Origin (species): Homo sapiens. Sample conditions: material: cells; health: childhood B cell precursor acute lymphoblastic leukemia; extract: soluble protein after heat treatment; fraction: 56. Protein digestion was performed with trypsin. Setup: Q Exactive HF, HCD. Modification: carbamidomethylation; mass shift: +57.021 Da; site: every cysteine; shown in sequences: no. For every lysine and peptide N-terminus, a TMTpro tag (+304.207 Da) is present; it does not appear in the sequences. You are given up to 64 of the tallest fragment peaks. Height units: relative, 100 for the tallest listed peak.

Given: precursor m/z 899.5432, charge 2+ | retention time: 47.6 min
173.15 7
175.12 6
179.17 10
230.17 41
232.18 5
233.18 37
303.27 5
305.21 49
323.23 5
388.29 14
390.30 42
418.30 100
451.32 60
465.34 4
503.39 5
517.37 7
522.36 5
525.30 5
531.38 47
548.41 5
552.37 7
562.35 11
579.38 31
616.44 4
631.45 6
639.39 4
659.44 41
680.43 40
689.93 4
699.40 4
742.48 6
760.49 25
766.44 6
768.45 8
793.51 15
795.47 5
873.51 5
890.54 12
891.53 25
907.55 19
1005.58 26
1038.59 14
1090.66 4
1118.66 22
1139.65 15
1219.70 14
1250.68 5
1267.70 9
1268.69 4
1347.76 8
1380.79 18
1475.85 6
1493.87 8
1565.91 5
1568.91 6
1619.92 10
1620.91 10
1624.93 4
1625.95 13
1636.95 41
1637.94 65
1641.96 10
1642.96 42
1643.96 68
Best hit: LLQTMNLTQK (secure, 99%)
Elemental formula: C67[13C]14H142N16[15N]4O22S
Theoretical neutral mass: 1797.0679 Da
Error: +2.2 ppm
Bonds covered: 9 of 9
Stretches of unproven order: none
Explained peaks: [(305.21, "tag ion"), (390.30, "a1+"), (418.30, "b1+"), (451.32, "y1+"), (503.39, "a2+"), (531.38, "b2+"), (562.35, "y2-NH3+"), (579.38, "y2+"), (631.45, "a3+"), (659.44, "b3+"), (680.43, "y3+"), (742.48, "b4-H2O+"), (760.49, "b4+"), (793.51, "y4+"), (873.51, "b5-H2O+"), (890.54, "precursor-H2O++"), (891.53, "b5+"), (907.55, "y5+"), (1005.58, "b6+"), (1038.59, "y6+"), (1090.66, "a7+"), (1118.66, "b7+"), (1139.65, "y7+"), (1219.70, "b8+"), (1250.68, "y8-NH3+"), (1267.70, "y8+"), (1347.76, "b9+"), (1380.79, "y9+")]